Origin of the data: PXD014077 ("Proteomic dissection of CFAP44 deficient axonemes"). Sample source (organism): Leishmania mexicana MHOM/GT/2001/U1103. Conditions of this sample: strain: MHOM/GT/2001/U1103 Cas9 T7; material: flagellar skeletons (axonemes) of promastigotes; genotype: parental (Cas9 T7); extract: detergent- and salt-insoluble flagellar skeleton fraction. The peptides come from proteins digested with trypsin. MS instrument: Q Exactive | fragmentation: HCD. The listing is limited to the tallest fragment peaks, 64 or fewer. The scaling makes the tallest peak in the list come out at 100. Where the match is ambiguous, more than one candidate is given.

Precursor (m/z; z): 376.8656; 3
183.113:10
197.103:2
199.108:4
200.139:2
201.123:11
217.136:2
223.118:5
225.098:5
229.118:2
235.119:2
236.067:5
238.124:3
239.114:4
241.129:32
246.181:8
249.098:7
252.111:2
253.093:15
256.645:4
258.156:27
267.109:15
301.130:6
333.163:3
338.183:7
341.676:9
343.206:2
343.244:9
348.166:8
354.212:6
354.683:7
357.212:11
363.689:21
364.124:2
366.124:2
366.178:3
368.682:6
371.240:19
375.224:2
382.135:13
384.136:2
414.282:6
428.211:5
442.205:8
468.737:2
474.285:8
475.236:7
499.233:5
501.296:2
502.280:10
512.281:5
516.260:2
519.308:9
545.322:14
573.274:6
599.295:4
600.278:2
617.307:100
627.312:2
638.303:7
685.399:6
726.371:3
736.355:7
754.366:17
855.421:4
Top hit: TRLMDHEVK (99%)
Modifications: none; Formula: C47H81N15O15S; Error: -0.7 ppm; Intensity explained: 70%; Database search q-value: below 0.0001; Species: Leishmania mexicana
Peak identities: 201.123 internal EV-CO | 225.098 internal DH-CO | 229.118 internal EV | 239.114 internal HE-CO | 241.129 b2-NH3 | 246.181 y2 | 249.098 internal HE-H2O | 253.093 internal DH | 256.645 y4++ | 258.156 b2 | 267.109 internal HE | 343.244 a3 | 348.166 internal HEV-H2O | 354.212 b3-NH3 | 357.212 y3-H2O | 364.124 internal DHE-H2O | 366.178 internal HEV | 368.682 b6-H2O++ | 371.240 b3 | 375.224 y3 | 382.135 internal DHE | 384.136 internal MDH | 442.205 b7++ | 474.285 a4 | 502.280 b4 | 512.281 y4 | 516.260 internal RLMD | 599.295 b5-H2O | 600.278 b5-NH3 | 617.307 b5 | 627.312 y5 | 726.371 a6 | 736.355 b6-H2O | 754.366 b6